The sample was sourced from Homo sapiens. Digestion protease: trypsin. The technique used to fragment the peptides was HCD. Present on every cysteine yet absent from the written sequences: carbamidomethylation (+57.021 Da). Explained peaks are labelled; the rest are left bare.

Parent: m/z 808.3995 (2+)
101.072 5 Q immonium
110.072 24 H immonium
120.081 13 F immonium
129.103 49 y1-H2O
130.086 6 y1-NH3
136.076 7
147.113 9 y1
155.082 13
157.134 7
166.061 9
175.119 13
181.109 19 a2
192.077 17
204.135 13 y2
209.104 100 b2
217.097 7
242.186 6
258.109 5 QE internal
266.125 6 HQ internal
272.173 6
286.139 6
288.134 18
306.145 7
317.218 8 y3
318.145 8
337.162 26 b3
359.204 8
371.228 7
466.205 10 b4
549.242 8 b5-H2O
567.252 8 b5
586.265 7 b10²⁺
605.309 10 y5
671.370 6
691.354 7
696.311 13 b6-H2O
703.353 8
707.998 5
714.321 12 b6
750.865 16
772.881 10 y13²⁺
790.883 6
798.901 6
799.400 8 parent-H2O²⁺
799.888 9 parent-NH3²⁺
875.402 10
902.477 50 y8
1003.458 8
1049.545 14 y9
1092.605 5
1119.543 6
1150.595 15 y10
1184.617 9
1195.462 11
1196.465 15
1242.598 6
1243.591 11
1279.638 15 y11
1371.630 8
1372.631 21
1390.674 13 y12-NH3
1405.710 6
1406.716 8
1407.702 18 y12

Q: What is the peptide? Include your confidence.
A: AHQETFPSLCQLGK (99%)

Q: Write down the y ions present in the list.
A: y1, y2, y3, y5, y8, y9, y10, y11, y12 and y13.

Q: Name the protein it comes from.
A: Retinoic acid receptor beta (RARB, P10826), residues 194 to 207; the same sequence is also encoded elsewhere (other genes: 1).

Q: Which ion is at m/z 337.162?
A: m/z 337.162 is identified as b3, representing the first 3 residues (AHQ), charge 1+.

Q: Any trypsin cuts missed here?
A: No missed sites.